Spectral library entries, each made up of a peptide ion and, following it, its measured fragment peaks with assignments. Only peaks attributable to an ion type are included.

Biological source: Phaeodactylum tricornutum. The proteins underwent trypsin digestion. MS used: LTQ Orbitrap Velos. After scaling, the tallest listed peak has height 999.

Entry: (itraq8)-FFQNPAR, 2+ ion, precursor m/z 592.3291
101.071		158 "Q immonium",
141.101		195 "PA-CO internal",
158.092		207 "y(1)-NH3+",
169.097		186 "PA internal",
175.119		999 "y(1)+",
276.134		149 "FQ internal",
326.182		820 "y(3)-NH3+",
343.209		502 "y(3)+",
424.284		158 "a(1)+",
440.225		319 "y(4)-NH3+",
452.279		503 "b(1)+",
457.251		181 "y(4)+",
568.284		142 "y(5)-NH3+",
585.310		262 "y(5)+",
599.347		192 "b(2)+",
727.405		154 "b(3)+",
732.379		480 "y(6)+",
841.449		180 "b(4)+"
Probability: 99%

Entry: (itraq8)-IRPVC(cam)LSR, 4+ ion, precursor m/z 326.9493
133.043		454 "C(cam) immonium",
158.092		73 "y(1)-NH3+",
175.119		250 "y(1)+",
245.125		113 "y(2)-NH3+",
262.151		858 "y(2)+",
287.701		253 "b(2)++",
305.210		88 "tag ion",
336.228		217 "b(3)++",
357.223		60 "y(3)-H2O+",
375.235		769 "y(3)+",
385.762		999 "b(4)++",
444.248		529 "y(7)++",
465.777		360 "b(5)++",
518.240		100 "y(4)-NH3+",
535.266		193 "y(4)+",
731.385		130 "y(6)+"
Probability: 99%